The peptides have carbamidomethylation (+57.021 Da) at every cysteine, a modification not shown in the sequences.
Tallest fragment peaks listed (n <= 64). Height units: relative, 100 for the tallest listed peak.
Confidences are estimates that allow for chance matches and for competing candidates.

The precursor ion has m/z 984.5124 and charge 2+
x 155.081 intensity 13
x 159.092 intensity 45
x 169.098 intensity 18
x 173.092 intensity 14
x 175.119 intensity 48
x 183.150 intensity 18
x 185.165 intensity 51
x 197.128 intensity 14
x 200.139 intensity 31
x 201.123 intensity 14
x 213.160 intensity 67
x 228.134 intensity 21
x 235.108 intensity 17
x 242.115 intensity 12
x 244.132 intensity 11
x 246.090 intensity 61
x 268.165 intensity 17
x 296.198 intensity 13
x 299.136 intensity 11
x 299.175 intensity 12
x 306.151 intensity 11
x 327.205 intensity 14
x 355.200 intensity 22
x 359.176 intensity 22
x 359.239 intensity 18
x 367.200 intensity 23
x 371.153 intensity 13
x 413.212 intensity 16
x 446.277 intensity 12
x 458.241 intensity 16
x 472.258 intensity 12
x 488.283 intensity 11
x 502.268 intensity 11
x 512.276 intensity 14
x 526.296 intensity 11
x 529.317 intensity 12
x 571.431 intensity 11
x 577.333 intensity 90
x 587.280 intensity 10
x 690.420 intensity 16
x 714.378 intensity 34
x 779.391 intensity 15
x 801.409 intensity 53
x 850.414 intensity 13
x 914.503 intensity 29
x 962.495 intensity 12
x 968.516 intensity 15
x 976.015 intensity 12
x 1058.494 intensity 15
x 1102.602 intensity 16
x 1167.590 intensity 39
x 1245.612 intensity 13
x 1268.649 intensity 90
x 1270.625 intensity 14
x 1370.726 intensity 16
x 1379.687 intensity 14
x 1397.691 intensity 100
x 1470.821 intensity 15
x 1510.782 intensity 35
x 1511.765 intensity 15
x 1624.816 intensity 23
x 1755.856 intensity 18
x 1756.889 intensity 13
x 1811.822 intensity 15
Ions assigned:
  175.119 y1
  359.239 y3
  488.283 y4
  714.378 y6
  914.503 y8
  1268.649 y12
  1397.691 y13
  1510.782 y14
  1624.816 y15
  1755.856 y16
  213.160 b2
  458.241 b4
  801.409 b7
  1379.687 y13-H2O
  185.165 a2
  200.139 NI-CO internal
  201.123 IS internal
  228.134 NI internal
  246.090 MN internal
  359.176 MNI internal
  367.200 D(-h2o)GVI internal
Proposed sequence: LVMNIETD(-h2o)GVISPEEAIR [85%]
Mods: dehydration on D8
Chemical formula: C85H142N22O29S
Intensity explained: 52%
Source protein: DNA-directed RNA polymerase subunit alpha (rpoA, Q1LI63)
Order not shown by the fragments: L1-V2, D8-V10, I11-S12, P13-E14, A16-I17

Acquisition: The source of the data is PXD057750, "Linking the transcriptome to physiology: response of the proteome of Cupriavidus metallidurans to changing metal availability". The sample comes from Cupriavidus metallidurans CH34. Sample conditions: medium: Tris-buffered mineral salt medium with sodium gluconate. Digestion: trypsin. Spectra were acquired by HCD fragmentation; the instrument was Orbitrap Exploris 480.